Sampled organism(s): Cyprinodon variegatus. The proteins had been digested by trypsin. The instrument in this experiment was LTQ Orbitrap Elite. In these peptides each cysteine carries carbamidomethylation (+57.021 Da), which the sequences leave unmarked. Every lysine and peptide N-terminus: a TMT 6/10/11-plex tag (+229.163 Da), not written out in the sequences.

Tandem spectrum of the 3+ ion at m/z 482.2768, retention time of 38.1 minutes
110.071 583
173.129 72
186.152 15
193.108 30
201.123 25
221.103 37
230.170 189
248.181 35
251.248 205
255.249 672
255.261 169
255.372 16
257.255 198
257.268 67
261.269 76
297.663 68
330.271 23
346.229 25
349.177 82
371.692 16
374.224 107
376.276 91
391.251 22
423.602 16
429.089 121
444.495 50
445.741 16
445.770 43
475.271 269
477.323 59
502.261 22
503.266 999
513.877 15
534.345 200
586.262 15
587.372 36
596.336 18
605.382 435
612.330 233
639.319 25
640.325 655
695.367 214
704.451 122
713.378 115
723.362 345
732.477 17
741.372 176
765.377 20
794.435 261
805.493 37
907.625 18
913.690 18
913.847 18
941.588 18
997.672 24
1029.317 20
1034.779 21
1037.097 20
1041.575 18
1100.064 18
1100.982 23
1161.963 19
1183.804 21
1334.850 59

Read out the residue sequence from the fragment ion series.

Precursor record: m/z 482.2768 | charge 3+ | neutral mass 1443.809 Da.

Reading from the C-terminal end, the y series starts at water plus a proton (19.018):
y1 376.276: +357.258 = K(+229.16)
y2 477.323: +101.047 = T
y3 534.345: +57.022 = G
y4 605.382: +71.037 = A
y5 704.451: +99.069 = V
y6 805.493: +101.042 = T
Remainder from the last y ion to MH+: 639.32 = residues not identified by this step

b ladder, read from the N-terminal end, beginning with a proton (1.007):
b2 374.224: +373.217 = possibly G + S, after taking off the terminal +229.16 (order not shown)
b3 503.266: +129.042 = E
b4 640.325: +137.059 = H
b5 741.372: +101.047 = T

Result: [373.217]EHTVAGTK, incomplete where a mass is shown.

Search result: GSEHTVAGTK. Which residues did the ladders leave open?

- [TMT6plex]-GS: calculated 373.216, observed 373.217
Its calculated mass is 1443.809 Da, and the precursor gives 1443.809.

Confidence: firm, 99%
Peak assignments: 110.071 -> immonium H, 173.129 -> int. TV-CO, 201.123 -> int. TV, 230.170 -> intact tag, 346.229 -> a2, 374.224 -> b2, 376.276 -> y1, 475.271 -> a3, 477.323 -> y2, 503.266 -> b3, 534.345 -> y3, 587.372 -> y4-H2O, 605.382 -> y4, 612.330 -> a4, 640.325 -> b4, 704.451 -> y5, 713.378 -> a5, 723.362 -> b5-H2O, 741.372 -> b5, 805.493 -> y6